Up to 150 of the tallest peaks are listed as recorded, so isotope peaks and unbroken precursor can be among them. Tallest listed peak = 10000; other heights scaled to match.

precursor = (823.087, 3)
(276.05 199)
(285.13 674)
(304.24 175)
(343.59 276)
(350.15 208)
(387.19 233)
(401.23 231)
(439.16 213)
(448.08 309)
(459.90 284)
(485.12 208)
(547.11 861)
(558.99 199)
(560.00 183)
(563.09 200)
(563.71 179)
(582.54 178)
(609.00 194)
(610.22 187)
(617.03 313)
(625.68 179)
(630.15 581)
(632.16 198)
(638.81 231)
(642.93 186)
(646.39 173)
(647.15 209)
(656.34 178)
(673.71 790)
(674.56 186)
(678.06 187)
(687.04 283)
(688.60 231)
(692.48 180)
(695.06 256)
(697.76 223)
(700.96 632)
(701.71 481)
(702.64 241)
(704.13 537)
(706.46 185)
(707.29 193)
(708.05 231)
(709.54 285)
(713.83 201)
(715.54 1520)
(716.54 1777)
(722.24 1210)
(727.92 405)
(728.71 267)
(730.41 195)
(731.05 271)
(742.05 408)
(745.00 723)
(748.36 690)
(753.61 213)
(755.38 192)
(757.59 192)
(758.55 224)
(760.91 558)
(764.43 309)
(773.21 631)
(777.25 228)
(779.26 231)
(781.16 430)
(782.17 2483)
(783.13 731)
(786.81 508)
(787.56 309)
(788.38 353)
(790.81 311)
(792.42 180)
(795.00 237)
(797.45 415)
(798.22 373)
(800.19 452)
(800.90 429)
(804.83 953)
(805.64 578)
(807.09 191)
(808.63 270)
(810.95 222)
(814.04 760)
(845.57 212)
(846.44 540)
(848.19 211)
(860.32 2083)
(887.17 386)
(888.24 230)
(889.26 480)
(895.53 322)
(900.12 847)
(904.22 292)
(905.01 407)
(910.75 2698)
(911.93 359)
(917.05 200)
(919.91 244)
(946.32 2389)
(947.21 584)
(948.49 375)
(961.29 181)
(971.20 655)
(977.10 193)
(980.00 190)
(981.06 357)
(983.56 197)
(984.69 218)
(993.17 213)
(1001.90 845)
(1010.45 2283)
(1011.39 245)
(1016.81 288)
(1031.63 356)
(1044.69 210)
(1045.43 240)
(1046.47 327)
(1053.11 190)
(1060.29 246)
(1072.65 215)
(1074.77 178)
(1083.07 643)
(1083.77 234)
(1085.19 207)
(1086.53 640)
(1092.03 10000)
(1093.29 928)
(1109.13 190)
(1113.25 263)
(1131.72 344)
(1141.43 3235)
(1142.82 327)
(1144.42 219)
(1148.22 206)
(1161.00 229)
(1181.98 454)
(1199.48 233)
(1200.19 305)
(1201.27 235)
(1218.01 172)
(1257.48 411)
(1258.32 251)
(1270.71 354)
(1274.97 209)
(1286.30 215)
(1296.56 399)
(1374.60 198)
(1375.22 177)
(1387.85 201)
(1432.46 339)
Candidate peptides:
1. NAVYQATGVGVNEAPVNPHNLFR (confidence 0.99)
Mods: none
Formula: C109H167N33O33
Theoretical neutral mass: 2466.2404 Da
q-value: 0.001
Observed mass: 2466.239 Da
Order taken from the database: N1-A2, G8-V9, G10-A14, P15-R23
Fragment assignments:
m/z 285.13: b3
m/z 448.08: b4
m/z 547.11: y9 2+
m/z 722.24: y20-H2O 3+
m/z 748.36: b7
m/z 782.17: y14 2+
m/z 860.32: y16 2+
m/z 910.75: y17 2+
m/z 946.32: y18 2+
m/z 1001.90: y19-NH3 2+ or y19-H2O 2+
m/z 1010.45: y19 2+
m/z 1092.03: y20 2+
m/z 1093.29: y9
m/z 1141.43: y21 2+

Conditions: Digested with trypsin. The measurements used Orbitrap Fusion Lumos as the mass spectrometer and CID for fragmentation. Fragments were measured at unit resolution, so match them within 0.5 m/z.